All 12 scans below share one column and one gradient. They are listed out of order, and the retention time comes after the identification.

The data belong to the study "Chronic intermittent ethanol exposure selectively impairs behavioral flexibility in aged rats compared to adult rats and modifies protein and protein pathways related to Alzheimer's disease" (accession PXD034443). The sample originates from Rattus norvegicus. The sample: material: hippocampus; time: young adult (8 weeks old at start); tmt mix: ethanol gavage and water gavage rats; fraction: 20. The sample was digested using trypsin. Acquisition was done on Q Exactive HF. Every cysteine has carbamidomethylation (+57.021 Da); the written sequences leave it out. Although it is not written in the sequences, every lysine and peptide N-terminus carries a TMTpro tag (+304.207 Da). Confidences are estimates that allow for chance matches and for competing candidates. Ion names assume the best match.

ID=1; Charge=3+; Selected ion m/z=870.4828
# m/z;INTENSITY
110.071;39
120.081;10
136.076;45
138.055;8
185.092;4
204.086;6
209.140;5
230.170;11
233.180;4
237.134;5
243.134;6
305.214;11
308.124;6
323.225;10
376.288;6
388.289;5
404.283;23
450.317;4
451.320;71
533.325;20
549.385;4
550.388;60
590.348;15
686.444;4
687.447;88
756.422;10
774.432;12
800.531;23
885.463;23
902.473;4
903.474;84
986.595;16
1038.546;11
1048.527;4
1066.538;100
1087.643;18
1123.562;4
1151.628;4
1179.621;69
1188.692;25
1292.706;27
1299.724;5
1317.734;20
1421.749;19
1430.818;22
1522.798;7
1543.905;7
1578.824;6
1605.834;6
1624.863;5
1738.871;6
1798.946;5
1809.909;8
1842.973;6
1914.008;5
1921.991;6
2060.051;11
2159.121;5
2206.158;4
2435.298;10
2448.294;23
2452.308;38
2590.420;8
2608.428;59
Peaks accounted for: [(110.071, "immonium H"), (136.076, "immonium Y"), (185.092, "PS internal"), (209.140, "HV-CO internal"), (237.134, "HV internal"), (243.134, "LE internal"), (305.214, "intact tag"), (376.288, "a1+"), (404.283, "b1+"), (451.320, "y1+"), (533.325, "b2+"), (550.388, "y2+"), (590.348, "b3+"), (687.447, "y3+"), (756.422, "b5-H2O+"), (774.432, "b5+"), (800.531, "y4+"), (885.463, "b6-H2O+"), (903.474, "b6+"), (986.595, "y6+"), (1038.546, "a7+"), (1048.527, "b7-H2O+"), (1066.538, "b7+"), (1087.643, "y7+"), (1151.628, "a8+"), (1179.621, "b8+"), (1188.692, "y8+"), (1292.706, "b9+"), (1299.724, "y9-H2O+"), (1317.734, "y9+"), (1421.749, "b10+"), (1430.818, "y10+"), (1522.798, "b11+"), (1543.905, "y11+"), (1605.834, "b12-H2O+"), (1738.871, "b13+"), (1809.909, "b14+"), (2060.051, "b16+"), (2159.121, "b17+"), (2206.158, "y17+")]
Ranking: {"VEGPSEYILETTDALHVK": 0.99}
Elution time: 83.6 minutes

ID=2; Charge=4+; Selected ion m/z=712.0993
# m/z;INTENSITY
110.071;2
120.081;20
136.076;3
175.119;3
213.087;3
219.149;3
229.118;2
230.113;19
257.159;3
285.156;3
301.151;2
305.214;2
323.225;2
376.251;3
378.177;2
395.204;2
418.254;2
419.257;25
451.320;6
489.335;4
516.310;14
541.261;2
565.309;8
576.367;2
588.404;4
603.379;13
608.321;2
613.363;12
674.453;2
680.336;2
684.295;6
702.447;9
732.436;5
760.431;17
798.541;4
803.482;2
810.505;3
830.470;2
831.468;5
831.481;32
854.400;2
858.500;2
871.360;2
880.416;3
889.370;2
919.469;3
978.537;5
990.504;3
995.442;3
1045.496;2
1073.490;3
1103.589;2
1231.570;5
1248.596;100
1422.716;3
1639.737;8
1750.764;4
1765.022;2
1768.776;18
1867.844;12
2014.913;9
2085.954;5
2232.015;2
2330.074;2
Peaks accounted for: [(120.081, "immonium F"), (136.076, "immonium Y"), (175.119, "y1+"), (213.087, "DP internal"), (229.118, "VE internal"), (305.214, "intact tag"), (378.177, "y3-NH3+"), (395.204, "y3+"), (419.257, "b2+"), (516.310, "b3+"), (565.309, "y5+"), (613.363, "b4+"), (680.336, "y6+"), (684.295, "PRDAED internal"), (732.436, "a5+"), (760.431, "b5+"), (831.468, "b6+"), (880.416, "y8+"), (978.537, "b7+"), (995.442, "y9+"), (1231.570, "y11-NH3+"), (1248.596, "y11+"), (1639.737, "y14+"), (1750.764, "y15-H2O+"), (1768.776, "y15+"), (1867.844, "y16+"), (2014.913, "y17+"), (2085.954, "y18+"), (2330.074, "y20+")]
Ranking: {"GGPPFAFVEFEDPRDAEDAVYGR": 0.99}
Elution time: 87.1 minutes

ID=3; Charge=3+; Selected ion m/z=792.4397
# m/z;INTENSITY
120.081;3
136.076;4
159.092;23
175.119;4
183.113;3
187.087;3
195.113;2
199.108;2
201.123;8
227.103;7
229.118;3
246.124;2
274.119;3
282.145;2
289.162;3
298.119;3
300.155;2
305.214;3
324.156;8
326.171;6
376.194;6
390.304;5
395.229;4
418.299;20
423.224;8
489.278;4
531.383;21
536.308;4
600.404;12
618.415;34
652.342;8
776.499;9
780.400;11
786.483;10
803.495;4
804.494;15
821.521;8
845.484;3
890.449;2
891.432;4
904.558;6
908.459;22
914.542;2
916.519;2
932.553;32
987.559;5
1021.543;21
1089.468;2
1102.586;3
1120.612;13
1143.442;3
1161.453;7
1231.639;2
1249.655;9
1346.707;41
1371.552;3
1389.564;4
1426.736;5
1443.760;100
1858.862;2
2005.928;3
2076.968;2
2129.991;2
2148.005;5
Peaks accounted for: [(136.076, "immonium Y"), (159.092, "immonium W"), (175.119, "y1+"), (183.113, "IS-H2O internal"), (195.113, "PP internal"), (199.108, "PE-CO internal"), (201.123, "IS internal"), (227.103, "PE internal"), (229.118, "EV internal"), (246.124, "SW-CO internal"), (274.119, "SW internal"), (289.162, "y3+"), (305.214, "intact tag"), (324.156, "PPE internal"), (326.171, "PEV internal"), (376.194, "y4+"), (390.304, "a1+"), (418.299, "b1+"), (423.224, "PPEV internal"), (489.278, "y5+"), (531.383, "b2+"), (536.308, "PPEVI internal"), (600.404, "b3-H2O+"), (618.415, "b3+"), (652.342, "y6+"), (776.499, "a4+"), (780.400, "y7+"), (786.483, "b4-H2O+"), (804.494, "b4+"), (890.449, "y8-H2O+"), (891.432, "y8-NH3+"), (904.558, "a5+"), (908.459, "y8+"), (914.542, "b5-H2O+"), (932.553, "b5+"), (1021.543, "y9+"), (1120.612, "y10+"), (1231.639, "y11-H2O+"), (1249.655, "y11+"), (1346.707, "y12+"), (1426.736, "y13-NH3+"), (1443.760, "y13+")]
Ranking: {"IISWQPPEVIQQYLSGGR": 0.99}
Elution time: 100.2 minutes

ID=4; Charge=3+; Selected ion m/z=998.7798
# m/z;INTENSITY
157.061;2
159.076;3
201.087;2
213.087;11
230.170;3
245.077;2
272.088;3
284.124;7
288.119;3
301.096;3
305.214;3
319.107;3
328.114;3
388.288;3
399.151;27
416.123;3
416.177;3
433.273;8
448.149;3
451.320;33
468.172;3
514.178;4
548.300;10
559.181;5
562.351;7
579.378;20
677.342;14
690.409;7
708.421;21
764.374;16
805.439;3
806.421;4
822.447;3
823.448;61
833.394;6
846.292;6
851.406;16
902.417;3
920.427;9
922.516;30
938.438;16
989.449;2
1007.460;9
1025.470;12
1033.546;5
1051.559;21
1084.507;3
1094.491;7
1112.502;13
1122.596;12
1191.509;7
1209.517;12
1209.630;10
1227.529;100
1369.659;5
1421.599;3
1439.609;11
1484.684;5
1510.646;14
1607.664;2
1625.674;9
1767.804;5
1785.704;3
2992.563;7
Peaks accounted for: [(159.076, "SA internal"), (201.087, "AE internal"), (213.087, "DP internal"), (245.077, "DE internal"), (284.124, "PDA internal"), (288.119, "SAE internal"), (301.096, "CSA-H2O internal"), (305.214, "intact tag"), (319.107, "CSA internal"), (328.114, "DPD internal"), (399.151, "DPDA internal"), (433.273, "b1+"), (448.149, "CSAE internal"), (451.320, "y1+"), (548.300, "b2+"), (559.181, "PDADC internal"), (562.351, "y2-NH3+"), (579.378, "y2+"), (677.342, "b3+"), (690.409, "y3-H2O+"), (708.421, "y3+"), (764.374, "b4+"), (805.439, "y4-H2O+"), (806.421, "y4-NH3+"), (823.448, "y4+"), (833.394, "b5-H2O+"), (851.406, "b5+"), (920.427, "b6-H2O+"), (922.516, "y5+"), (938.438, "b6+"), (1007.460, "b7-H2O+"), (1025.470, "b7+"), (1033.546, "y6-H2O+"), (1051.559, "y6+"), (1084.507, "a8+"), (1094.491, "b8-H2O+"), (1112.502, "b8+"), (1122.596, "y7+"), (1209.517, "b9-H2O+"), (1209.630, "y8+"), (1227.529, "b9+"), (1369.659, "y9+"), (1421.599, "b11-H2O+"), (1439.609, "b11+"), (1484.684, "y10+"), (1510.646, "b12+"), (1607.664, "b13-H2O+"), (1625.674, "b13+"), (1767.804, "y13+"), (1785.704, "b14+")]
Ranking: {"QDESSSSSDPDADCSAEVDEQK": 0.99}
Elution time: 38.3 minutes

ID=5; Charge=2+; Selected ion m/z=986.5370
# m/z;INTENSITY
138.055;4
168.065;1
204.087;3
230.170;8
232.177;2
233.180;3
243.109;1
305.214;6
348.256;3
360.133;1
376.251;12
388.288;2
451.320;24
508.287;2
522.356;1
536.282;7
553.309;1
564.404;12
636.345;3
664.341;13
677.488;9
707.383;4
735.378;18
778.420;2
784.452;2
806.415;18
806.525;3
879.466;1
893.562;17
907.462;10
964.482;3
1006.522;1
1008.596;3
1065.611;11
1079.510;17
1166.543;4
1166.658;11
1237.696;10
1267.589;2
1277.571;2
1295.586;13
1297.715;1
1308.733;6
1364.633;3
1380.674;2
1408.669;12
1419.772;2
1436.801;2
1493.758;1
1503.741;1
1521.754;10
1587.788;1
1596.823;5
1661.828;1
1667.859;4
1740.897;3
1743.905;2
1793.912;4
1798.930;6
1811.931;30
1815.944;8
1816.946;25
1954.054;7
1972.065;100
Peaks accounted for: [(305.214, "intact tag"), (348.256, "a1+"), (360.133, "CQA internal"), (376.251, "b1+"), (451.320, "y1+"), (508.287, "a2+"), (536.282, "b2+"), (564.404, "y2+"), (636.345, "a3+"), (664.341, "b3+"), (677.488, "y3+"), (707.383, "a4+"), (735.378, "b4+"), (778.420, "a5+"), (806.415, "b5+"), (806.525, "y4+"), (879.466, "a6+"), (893.562, "y5+"), (907.462, "b6+"), (964.482, "b7+"), (1008.596, "y6+"), (1065.611, "y7+"), (1079.510, "b8+"), (1166.543, "b9+"), (1166.658, "y8+"), (1237.696, "y9+"), (1267.589, "a10+"), (1277.571, "b10-H2O+"), (1295.586, "b10+"), (1308.733, "y10+"), (1380.674, "a11+"), (1408.669, "b11+"), (1419.772, "y11-NH3+"), (1436.801, "y11+"), (1493.758, "a12+"), (1503.741, "b12-H2O+"), (1521.754, "b12+"), (1596.823, "y12+"), (1972.065, "prec+")]
Ranking: {"ACQAATGDSELLK": 0.99}
Elution time: 53.9 minutes

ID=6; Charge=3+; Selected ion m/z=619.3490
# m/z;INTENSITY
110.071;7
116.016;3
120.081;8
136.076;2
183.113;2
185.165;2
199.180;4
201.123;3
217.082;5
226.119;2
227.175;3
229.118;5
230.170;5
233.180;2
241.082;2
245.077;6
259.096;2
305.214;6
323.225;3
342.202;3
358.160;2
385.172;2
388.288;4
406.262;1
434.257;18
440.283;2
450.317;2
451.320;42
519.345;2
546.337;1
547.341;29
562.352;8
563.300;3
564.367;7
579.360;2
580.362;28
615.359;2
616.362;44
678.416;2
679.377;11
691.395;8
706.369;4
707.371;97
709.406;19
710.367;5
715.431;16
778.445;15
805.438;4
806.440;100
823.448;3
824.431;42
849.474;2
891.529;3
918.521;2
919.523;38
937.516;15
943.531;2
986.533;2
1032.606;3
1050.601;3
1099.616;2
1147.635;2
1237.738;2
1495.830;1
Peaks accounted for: [(199.180, "LL-CO internal"), (201.123, "LD-CO internal"), (217.082, "DE-CO internal"), (227.175, "LL internal"), (229.118, "LD internal"), (245.077, "DE internal"), (305.214, "intact tag"), (342.202, "LLD internal"), (358.160, "LDE internal"), (406.262, "a1+"), (434.257, "b1+"), (451.320, "y1+"), (519.345, "a2+"), (547.341, "b2+"), (562.352, "y2-H2O+"), (580.362, "y2+"), (679.377, "a3+"), (691.395, "y3-H2O+"), (707.371, "b3+"), (709.406, "y3+"), (778.445, "a4+"), (806.440, "b4+"), (824.431, "y4+"), (891.529, "a5+"), (919.523, "b5+"), (937.516, "y5+"), (1032.606, "b6+"), (1050.601, "y6+"), (1147.635, "b7+")]
Ranking: {"ELCVLLDEEK": 0.99}
Elution time: 80.7 minutes

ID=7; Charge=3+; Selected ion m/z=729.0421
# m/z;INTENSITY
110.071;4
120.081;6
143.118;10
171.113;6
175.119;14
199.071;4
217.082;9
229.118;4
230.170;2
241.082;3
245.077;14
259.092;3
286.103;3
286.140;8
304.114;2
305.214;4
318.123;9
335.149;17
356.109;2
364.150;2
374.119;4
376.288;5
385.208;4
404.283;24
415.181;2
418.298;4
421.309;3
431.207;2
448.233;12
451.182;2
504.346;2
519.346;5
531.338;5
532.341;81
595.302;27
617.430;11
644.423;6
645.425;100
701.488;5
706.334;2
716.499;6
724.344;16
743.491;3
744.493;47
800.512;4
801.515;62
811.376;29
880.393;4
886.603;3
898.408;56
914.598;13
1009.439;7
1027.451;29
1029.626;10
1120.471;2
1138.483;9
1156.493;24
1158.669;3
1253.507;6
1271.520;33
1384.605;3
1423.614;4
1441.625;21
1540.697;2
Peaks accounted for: [(120.081, "immonium F"), (143.118, "GL-CO internal"), (171.113, "GL internal"), (175.119, "y1+"), (199.071, "ES-H2O internal"), (217.082, "ES internal"), (229.118, "LD internal"), (241.082, "EE-H2O internal"), (245.077, "DE internal"), (259.092, "EE internal"), (286.103, "ESS-H2O internal"), (286.140, "GLD internal"), (304.114, "ESS internal"), (305.214, "intact tag"), (318.123, "y2-NH3+"), (335.149, "y2+"), (356.109, "DEE-H2O internal"), (364.150, "SEF internal"), (374.119, "DEE internal"), (376.288, "a1+"), (385.208, "VGLD internal"), (404.283, "b1+"), (415.181, "GLDE internal"), (431.207, "y3-NH3+"), (448.233, "y3+"), (451.182, "SSEF internal"), (504.346, "a2+"), (532.341, "b2+"), (595.302, "y4+"), (617.430, "a3+"), (645.425, "b3+"), (706.334, "y5-H2O+"), (716.499, "a4+"), (724.344, "y5+"), (744.493, "b4+"), (801.515, "b5+"), (811.376, "y6+"), (880.393, "y7-H2O+"), (886.603, "a6+"), (898.408, "y7+"), (914.598, "b6+"), (1009.439, "y8-H2O+"), (1027.451, "y8+"), (1029.626, "b7+"), (1138.483, "y9-H2O+"), (1156.493, "y9+"), (1158.669, "b8+"), (1253.507, "y10-H2O+"), (1271.520, "y10+"), (1384.605, "y11+"), (1423.614, "y12-H2O+"), (1441.625, "y12+"), (1540.697, "y13+")]
Ranking: {"VQLVGLDEESSEFICR": 0.99}
Elution time: 84.1 minutes

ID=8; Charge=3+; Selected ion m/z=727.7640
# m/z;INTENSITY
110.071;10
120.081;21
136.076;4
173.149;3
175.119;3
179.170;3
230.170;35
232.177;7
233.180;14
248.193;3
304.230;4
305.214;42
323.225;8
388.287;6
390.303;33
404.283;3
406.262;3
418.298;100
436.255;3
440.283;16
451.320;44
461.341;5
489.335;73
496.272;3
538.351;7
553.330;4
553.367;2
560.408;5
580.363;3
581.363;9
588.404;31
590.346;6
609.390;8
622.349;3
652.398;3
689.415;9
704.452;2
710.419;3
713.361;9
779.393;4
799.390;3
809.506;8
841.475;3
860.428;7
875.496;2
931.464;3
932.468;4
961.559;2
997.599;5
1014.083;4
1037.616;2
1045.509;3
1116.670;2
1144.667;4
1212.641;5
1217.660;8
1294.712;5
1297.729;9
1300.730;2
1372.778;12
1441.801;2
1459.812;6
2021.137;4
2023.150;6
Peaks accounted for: [(120.081, "immonium F"), (305.214, "intact tag"), (436.255, "b1+"), (451.320, "y1+"), (538.351, "y2+"), (609.390, "y3+"), (809.506, "y5+"), (997.599, "b3+"), (1037.616, "y7+"), (1116.670, "a4+"), (1144.667, "b4+"), (1372.778, "b6+"), (1441.801, "b7-H2O+"), (1459.812, "b7+")]
Ranking: {"MKEFLDSLASK": 0.99}
Elution time: 82.5 minutes

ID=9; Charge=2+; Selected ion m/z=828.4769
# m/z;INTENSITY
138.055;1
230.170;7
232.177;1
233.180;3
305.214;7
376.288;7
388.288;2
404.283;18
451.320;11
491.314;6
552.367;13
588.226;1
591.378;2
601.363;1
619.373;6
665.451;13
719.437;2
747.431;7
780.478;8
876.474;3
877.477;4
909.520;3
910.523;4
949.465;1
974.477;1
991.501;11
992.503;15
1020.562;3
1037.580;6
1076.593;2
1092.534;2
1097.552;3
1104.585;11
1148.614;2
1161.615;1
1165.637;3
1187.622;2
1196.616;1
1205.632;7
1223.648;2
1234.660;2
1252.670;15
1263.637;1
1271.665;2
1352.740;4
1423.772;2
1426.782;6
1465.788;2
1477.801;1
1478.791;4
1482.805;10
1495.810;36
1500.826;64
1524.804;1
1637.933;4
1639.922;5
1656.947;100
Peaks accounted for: [(305.214, "intact tag"), (376.288, "a1+"), (404.283, "b1+"), (451.320, "y1+"), (491.314, "b2+"), (552.367, "y2+"), (591.378, "a3+"), (601.363, "b3-H2O+"), (619.373, "b3+"), (665.451, "y3+"), (719.437, "a4+"), (747.431, "b4+"), (780.478, "y4+"), (876.474, "b5+"), (877.477, "b5+ isotope"), (909.520, "y5+"), (974.477, "b6-NH3+"), (991.501, "b6+"), (1037.580, "y6+"), (1076.593, "a7+"), (1104.585, "b7+"), (1148.614, "y7-NH3+"), (1165.637, "y7+"), (1187.622, "b8-H2O+"), (1205.632, "b8+"), (1234.660, "y8-H2O+"), (1252.670, "y8+")]
Ranking: {"VSQQEDITK": 0.99}
Elution time: 41.6 minutes

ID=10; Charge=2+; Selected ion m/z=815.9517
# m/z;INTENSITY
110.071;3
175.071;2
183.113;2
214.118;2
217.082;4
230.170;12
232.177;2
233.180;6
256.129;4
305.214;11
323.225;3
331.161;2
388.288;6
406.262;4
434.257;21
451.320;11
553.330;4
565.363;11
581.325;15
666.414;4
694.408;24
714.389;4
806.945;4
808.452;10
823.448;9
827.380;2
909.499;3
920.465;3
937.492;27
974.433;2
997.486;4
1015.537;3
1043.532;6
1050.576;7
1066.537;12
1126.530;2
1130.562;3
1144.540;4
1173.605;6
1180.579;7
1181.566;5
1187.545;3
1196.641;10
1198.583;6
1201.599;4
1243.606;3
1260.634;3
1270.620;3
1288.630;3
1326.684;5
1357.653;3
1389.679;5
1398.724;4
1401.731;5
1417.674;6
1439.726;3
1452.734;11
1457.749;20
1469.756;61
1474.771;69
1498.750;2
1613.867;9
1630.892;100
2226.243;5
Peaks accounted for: [(305.214, "intact tag"), (406.262, "a1+"), (434.257, "b1+"), (451.320, "y1+"), (553.330, "a2+"), (565.363, "y2+"), (581.325, "b2+"), (666.414, "a3+"), (694.408, "b3+"), (806.945, "prec-H2O++"), (808.452, "b4+"), (823.448, "y4+"), (909.499, "a5+"), (920.465, "b5-NH3+"), (937.492, "b5+"), (1050.576, "y6+"), (1066.537, "b6+"), (1180.579, "b7+"), (1630.892, "prec+")]
Ranking: {"EFLNEENK": 0.99}
Elution time: 52.4 minutes

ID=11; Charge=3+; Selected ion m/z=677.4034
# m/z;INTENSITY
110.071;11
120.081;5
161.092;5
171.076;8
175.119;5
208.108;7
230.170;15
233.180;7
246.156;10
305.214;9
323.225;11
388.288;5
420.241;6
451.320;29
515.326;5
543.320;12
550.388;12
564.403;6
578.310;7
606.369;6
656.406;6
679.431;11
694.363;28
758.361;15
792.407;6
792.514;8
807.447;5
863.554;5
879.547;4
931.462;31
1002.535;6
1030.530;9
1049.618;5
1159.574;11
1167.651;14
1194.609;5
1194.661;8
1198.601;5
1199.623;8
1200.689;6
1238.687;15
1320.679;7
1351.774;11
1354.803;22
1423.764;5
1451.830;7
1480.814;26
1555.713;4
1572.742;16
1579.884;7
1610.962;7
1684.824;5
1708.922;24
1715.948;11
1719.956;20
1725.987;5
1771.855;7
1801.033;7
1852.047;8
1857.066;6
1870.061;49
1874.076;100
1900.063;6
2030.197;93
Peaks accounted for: [(305.214, "intact tag"), (420.241, "b1+"), (451.320, "y1+"), (550.388, "y2+"), (679.431, "y3+"), (792.514, "y4+"), (863.554, "y5+"), (1049.618, "y7+"), (1167.651, "b5+"), (1238.687, "b6+"), (1351.774, "b7+"), (1480.814, "b8+"), (1579.884, "b9+"), (1610.962, "y9+"), (2030.197, "prec+")]
Ranking: {"DKEGEALEVK": 0.99}
Probably co-isolated: THLCDVEIPGQGPM(ox)R, charge 3, m/z 677.34; its peaks: y1+ 175.119, b2+ 543.320, b3+ 656.406, y7+ 758.361, b5+ 931.462, b6+ 1030.530, b7+ 1159.574
Elution time: 45.9 minutes

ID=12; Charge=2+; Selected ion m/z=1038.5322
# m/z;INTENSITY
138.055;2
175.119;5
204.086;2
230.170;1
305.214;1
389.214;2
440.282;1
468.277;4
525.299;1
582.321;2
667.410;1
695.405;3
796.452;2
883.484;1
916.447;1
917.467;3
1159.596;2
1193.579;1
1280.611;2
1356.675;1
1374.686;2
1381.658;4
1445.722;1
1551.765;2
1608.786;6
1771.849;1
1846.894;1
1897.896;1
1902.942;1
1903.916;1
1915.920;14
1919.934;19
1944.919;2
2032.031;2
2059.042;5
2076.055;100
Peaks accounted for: [(175.119, "y1+"), (305.214, "intact tag"), (389.214, "y3+"), (440.282, "a1+"), (468.277, "b1+"), (525.299, "b2+"), (582.321, "b3+"), (667.410, "a4+"), (695.405, "b4+"), (796.452, "b5+"), (883.484, "b6+"), (917.467, "y8+"), (1159.596, "b8+"), (1193.579, "y10+"), (1280.611, "y11+"), (1356.675, "b10-H2O+"), (1374.686, "b10+"), (1381.658, "y12+"), (1445.722, "b11+"), (1551.765, "y14+"), (1608.786, "y15+"), (2076.055, "prec+")]
Ranking: {"YGGITSFENTAIEVDR": 0.99}
Elution time: 76.2 minutes